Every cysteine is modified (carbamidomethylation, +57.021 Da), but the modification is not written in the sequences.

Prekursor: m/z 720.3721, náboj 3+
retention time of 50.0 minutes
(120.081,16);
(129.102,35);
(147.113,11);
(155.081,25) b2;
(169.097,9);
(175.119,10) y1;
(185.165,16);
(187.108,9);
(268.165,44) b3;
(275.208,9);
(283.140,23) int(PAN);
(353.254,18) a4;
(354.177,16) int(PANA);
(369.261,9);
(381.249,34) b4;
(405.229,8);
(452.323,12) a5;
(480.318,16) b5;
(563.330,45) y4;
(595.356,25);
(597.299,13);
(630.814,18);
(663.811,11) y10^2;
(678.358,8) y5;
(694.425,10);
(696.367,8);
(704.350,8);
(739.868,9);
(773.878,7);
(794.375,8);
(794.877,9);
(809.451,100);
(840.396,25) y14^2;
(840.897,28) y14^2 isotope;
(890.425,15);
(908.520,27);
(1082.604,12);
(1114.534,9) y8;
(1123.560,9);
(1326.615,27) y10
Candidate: PGLLVPANAPDYCIDPYKR
ID confidence: very high, 99%
Precursor mass error: +2.9 ppm
Share of listed intensity explained: 47%
Bonds covered: 9 of 18
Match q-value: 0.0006
Neutral mass: 2158.094 Da

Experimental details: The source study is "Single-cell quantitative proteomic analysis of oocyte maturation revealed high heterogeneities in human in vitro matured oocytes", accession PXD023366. Organism of origin: Homo sapiens. Recorded for this sample: material: oocyte (single cell); time: germinal vesicle stage; treatment: none (immature). Digestion of the proteins employed trypsin. Fragmentation by HCD; spectra measured on Q Exactive HF.